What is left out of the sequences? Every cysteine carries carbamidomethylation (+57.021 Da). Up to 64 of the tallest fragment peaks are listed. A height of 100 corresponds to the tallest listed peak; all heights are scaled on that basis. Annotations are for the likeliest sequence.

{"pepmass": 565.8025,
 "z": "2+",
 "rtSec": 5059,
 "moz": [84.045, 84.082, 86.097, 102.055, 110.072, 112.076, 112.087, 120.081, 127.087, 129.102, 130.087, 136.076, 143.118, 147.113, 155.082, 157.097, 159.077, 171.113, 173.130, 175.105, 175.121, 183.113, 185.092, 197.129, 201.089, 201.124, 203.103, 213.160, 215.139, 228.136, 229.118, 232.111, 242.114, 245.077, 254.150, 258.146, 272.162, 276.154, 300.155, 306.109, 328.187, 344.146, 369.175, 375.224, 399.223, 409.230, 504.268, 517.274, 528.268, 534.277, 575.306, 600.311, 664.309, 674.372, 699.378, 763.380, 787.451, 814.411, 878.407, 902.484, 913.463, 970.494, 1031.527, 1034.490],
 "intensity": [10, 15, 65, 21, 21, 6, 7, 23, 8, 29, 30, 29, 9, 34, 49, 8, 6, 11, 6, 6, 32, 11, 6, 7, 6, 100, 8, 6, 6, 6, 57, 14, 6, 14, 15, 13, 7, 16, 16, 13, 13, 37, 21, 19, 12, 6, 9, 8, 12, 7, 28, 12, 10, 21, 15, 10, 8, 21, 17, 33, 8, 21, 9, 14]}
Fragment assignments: a2 201.124, immonium L/I 86.097, b2 229.118, b3 344.146, y1 147.113, y8 902.484, y1-NH3 130.087, y1-H2O 129.102, y5 575.306, y6 674.372, immonium E 102.055, y3 375.224, int(VAE) 300.155, y2 276.154, immonium K-NH3 84.082, int(ED) 245.077, int(DIV) 328.187, y2-H2O 258.146, int(DIVA) 399.223, int(VA) 171.113, immonium E-H2O 84.045, y4 504.268, int(VA-CO) 143.118, y9 1031.527, y7 787.451, int(IV) 213.160
ID: VEDIVAEVEK
ID confidence: 0.99
Modified residues: none; Chemical formula: C49H83N11O19; Explained intensity: 57%; Protein's organism: Caenorhabditis elegans; Precursor neutral mass: 1129.590 Da; Residues whose order the peaks leave open: none

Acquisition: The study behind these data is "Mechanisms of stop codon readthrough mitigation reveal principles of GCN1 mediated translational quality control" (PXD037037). Species in the dataset: Caenorhabditis elegans and Homo sapiens. Enzyme used for proteolysis: trypsin. The measurements used Q Exactive HF as the mass spectrometer and HCD for fragmentation.